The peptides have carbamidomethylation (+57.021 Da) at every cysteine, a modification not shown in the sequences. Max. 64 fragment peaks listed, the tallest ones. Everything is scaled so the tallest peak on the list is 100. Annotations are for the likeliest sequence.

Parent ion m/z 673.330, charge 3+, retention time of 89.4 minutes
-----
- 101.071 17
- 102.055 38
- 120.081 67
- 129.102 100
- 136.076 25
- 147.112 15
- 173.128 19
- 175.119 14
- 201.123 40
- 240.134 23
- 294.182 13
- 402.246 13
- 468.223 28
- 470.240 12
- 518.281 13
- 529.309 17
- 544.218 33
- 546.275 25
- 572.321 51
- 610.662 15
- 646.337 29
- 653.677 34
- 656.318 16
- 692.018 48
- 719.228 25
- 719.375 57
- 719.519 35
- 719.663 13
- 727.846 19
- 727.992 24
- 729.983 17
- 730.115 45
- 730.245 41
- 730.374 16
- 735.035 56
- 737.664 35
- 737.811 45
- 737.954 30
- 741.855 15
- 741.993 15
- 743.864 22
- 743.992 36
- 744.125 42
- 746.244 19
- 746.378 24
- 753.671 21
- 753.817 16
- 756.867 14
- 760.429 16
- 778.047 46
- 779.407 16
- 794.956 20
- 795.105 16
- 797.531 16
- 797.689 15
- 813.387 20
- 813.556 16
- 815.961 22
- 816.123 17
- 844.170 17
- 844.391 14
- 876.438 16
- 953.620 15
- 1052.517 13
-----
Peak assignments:
175.12,y1
402.25,y4
760.43,y8
756.87,y14++
201.12,b2
173.13,a2
101.07,immonium Q
120.08,immonium F
136.08,immonium Y
Putative IDs:
#1 SLASFPQGCFYSTAVGGLR | 90%
Calculated monoisotopic mass: 2016.9727 Da
Matched intensity: 13%
Observed mass: 2016.968 Da
Order taken from the database: S1-L2, A3-F5, P6-Y11, S12-V15, G16-L18

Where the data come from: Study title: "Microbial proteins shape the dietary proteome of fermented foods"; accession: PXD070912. Experimental condition: material: tempeh; extract: SDS lysate, S-Trap tryptic peptides. The enzyme used for digestion was trypsin. Spectra were recorded on Orbitrap Exploris 480 using HCD fragmentation.